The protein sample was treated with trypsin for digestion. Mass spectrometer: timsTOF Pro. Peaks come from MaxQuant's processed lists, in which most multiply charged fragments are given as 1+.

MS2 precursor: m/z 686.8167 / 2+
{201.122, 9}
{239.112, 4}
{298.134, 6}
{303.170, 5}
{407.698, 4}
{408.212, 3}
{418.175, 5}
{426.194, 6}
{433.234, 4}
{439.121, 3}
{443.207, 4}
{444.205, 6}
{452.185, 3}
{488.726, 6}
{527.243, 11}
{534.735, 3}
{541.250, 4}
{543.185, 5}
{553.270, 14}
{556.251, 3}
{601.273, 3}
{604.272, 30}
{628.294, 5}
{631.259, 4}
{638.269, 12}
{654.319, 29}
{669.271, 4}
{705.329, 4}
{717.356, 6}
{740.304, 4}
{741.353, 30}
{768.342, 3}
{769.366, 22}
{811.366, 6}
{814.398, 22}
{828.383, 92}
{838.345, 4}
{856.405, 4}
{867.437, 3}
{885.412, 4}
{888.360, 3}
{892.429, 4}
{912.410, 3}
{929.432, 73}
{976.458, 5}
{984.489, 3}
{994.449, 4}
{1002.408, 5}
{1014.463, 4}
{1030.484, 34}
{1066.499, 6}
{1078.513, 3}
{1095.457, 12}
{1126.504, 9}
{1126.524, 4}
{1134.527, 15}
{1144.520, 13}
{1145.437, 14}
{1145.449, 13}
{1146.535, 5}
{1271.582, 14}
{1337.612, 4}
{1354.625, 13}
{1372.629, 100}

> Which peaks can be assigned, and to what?
553.27: y4+ | 654.32: y5+ | 741.35: y6+ | 828.38: y7+ | 929.43: y8+ | 1030.48: y9+ | 1144.52: y10+ | 444.21: b4+ | 811.37: y7-NH3+ | 912.41: y8-NH3+ | 1126.50: y10-H2O+ | 426.19: b4-H2O+ | 527.24: b5-H2O+ | 201.12: a2+ | 1372.63: precursor+

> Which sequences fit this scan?
DLNTTSSTSYQR [0.99]

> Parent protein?
Membrane-spanning 4-domains, subfamily A, member 14 (Ms4a14, A0A087WSD2), residues 1212 to 1223.

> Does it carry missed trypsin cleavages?
It has none.

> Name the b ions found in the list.
b4.

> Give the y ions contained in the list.
y4, y5, y6, y7, y8, y9 and y10.